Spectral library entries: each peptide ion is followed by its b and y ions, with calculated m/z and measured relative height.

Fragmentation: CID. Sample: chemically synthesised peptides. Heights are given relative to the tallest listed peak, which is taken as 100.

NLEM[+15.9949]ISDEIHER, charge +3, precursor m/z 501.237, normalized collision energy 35
175.119, 1% "y1"
221.114, 1% "y3++"
228.134, 9% "b2"
277.656, 1% "y4++"
304.162, 1% "y2"
342.177, 1% "y5++"
357.177, 2% "b3"
399.691, 1% "y6++"
441.220, 2% "y3"
443.207, 8% "y7++"
554.305, 1% "y4"
573.266, 18% "y9++"
617.296, 1% "b5"
637.788, 100% "y10++"
664.295, 1% "b11++"
683.347, 1% "y5"
694.330, 4% "y11++"
704.328, 1% "b6"
798.374, 1% "y6"
819.355, 1% "b7"
885.406, 1% "y7"
948.398, 1% "b8"
998.490, 1% "y8"
1061.482, 1% "b9"

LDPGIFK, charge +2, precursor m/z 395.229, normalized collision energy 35
147.113, 1% "y1"
229.118, 48% "b2"
281.173, 27% "y5++"
294.181, 1% "y2"
326.171, 1% "b3"
338.687, 1% "y6++"
383.193, 1% "b4"
407.265, 1% "y3"
464.287, 1% "y4"
496.277, 1% "b5"
561.340, 100% "y5"
643.345, 1% "b6"
676.366, 3% "y6"

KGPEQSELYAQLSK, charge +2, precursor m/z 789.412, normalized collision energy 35
234.145, 24% "y2"
283.176, 1% "b3"
347.229, 44% "y3"
412.219, 33% "b4"
435.222, 2% "b8++"
475.287, 29% "y4"
476.261, 13% "y8++"
516.753, 10% "b9++"
540.278, 12% "b5"
546.325, 84% "y5"
552.272, 22% "b10++"
583.806, 4% "y10++"
616.301, 13% "b11++"
627.310, 9% "b6"
648.328, 1% "y11++"
672.843, 23% "b12++"
696.854, 61% "y12++"
709.388, 64% "y6"
725.365, 75% "y13++"
756.352, 31% "b7"
822.472, 51% "y7"
869.436, 85% "b8"
951.515, 38% "y8"
1032.500, 91% "b9"
1038.547, 92% "y9"
1103.537, 91% "b10"
1166.605, 56% "y10"
1231.595, 94% "b11"
1295.648, 12% "y11"
1344.679, 100% "b12"
1392.701, 9% "y12"
1431.711, 35% "b13"
1449.722, 62% "y13"